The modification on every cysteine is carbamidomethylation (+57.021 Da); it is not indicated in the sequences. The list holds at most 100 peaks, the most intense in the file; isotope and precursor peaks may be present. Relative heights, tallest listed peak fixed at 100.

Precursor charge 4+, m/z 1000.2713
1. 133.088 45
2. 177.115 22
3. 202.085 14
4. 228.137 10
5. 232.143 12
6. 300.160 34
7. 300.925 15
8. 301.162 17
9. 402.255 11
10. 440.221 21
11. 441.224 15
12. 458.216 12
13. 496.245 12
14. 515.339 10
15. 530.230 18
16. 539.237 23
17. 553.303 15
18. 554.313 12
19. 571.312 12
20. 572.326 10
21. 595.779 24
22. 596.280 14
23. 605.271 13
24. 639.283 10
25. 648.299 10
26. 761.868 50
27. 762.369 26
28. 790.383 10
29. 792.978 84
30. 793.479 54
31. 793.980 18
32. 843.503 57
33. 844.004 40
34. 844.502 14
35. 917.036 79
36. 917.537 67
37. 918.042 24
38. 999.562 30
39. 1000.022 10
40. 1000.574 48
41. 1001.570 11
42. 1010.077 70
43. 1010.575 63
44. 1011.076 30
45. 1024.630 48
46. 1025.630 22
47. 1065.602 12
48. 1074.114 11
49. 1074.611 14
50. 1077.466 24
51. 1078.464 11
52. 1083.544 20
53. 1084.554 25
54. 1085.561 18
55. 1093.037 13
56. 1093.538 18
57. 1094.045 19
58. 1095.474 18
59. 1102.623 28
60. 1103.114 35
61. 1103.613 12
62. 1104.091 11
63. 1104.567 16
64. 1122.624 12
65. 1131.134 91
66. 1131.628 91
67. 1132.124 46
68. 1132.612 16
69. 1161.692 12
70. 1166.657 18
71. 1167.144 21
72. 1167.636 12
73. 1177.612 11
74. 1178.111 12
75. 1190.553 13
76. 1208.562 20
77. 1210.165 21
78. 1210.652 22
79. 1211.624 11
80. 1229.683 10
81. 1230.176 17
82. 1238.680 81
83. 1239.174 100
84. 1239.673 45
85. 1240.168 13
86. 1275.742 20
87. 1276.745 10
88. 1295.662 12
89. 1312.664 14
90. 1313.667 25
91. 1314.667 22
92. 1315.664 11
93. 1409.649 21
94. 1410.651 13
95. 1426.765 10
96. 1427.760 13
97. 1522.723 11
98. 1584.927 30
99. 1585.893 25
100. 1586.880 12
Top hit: LGASEM[+15.9949]SGGSTTISNIGSAGGQWFTPVINHPEVAILGIGR [almost certain]
PTMs: oxidation on M6 | Chemical formula: C174H277N49O57S | Bonds covered: 21 of 39 | Neutral mass: 3997.056 Da
Annotated peaks: 202.085: int(SN) | 228.137: int(NI) | 232.143: y2 | 300.160: int(EVA) | 402.255: y4 | 440.221: b5-H2O | 515.339: y5 | 605.271: b6 | 792.978: y15++ | 793.479: y15++ isotope | 793.980: y15++ 2nd isotope | 843.503: y16++ | 844.004: y16++ isotope | 844.502: y16++ 2nd isotope | 917.036: y17++ | 917.537: y17++ isotope | 918.042: y17++ 2nd isotope | 1010.077: y18++ | 1010.575: y18++ isotope | 1011.076: y18++ 2nd isotope | 1024.630: y10 | 1025.630: y10 isotope | 1065.602: y19-NH3++ | 1074.114: y19++ | 1074.611: y19++ isotope | 1077.466: b12-H2O | 1078.464: b12-H2O isotope | 1095.474: b12 | 1102.623: y20++ | 1122.624: y21-NH3++ | 1131.134: y21++ | 1131.628: y21++ isotope | 1132.124: y21++ 2nd isotope | 1161.692: y11 | 1166.657: y22++ | 1190.553: b13-H2O | 1208.562: b13 | 1210.165: y23++ | 1229.683: y24-H2O++ | 1230.176: y24-NH3++ | 1238.680: y24++ | 1239.174: y24++ isotope | 1239.673: y24++ 2nd isotope | 1240.168: y24++ 3rd isotope | 1275.742: y12 | 1276.745: y12 isotope | 1295.662: y39+++ | 1409.649: b15 | 1410.651: b15 isotope | 1522.723: b16 | 1584.927: y15

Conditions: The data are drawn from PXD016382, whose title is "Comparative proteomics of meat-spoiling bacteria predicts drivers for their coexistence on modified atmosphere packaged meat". Sample conditions: material: bacterial cells; medium: meat simulation medium; time: exponential growth phase. Digested with trypsin. Spectra were acquired by HCD fragmentation; the instrument was Q Exactive HF-X.